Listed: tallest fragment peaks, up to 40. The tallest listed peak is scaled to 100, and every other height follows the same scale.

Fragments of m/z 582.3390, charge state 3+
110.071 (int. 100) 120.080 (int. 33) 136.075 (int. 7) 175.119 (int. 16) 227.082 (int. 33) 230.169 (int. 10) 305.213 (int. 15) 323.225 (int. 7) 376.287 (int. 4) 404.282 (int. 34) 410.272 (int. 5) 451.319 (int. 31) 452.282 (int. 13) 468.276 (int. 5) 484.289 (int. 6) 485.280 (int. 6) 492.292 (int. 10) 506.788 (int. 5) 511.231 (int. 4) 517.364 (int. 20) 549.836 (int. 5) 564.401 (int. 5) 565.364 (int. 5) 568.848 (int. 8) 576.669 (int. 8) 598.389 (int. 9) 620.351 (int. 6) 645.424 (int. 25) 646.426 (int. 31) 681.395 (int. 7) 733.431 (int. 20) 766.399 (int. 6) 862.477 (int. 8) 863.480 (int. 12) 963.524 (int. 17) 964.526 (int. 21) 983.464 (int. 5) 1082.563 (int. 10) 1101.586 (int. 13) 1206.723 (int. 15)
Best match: (+304.21)-VLQHTELQLGFR
Match confidence: confident, 99%
Modifications: a TMTpro tag on the N-terminus; Calculated mass: 1743.9956 Da; Explained intensity: 57%; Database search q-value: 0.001; Precursor neutral mass: 1743.995 Da; Order taken from the database: L9-F11
Peak identities: {"Imm-H": 110.07, "Imm-F": 120.08, "y1+": 175.12, "whole tag": 305.21, "a1+": 376.29, "b1+": 404.28, "y4+": 492.29, "b6++": 506.79, "b2+": 517.36, "y5+": 620.35, "b3+": 645.42, "y6+": 733.43, "y7+": 862.48, "y8+": 963.52, "y8+ M+1": 964.53, "y9-H2O+": 1082.56}

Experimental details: Protease for the digest: trypsin. Instrument of acquisition: Orbitrap Exploris 480. These are deconvoluted peaks, so an ion of higher charge, the precursor included, can appear at its 1+ m/z.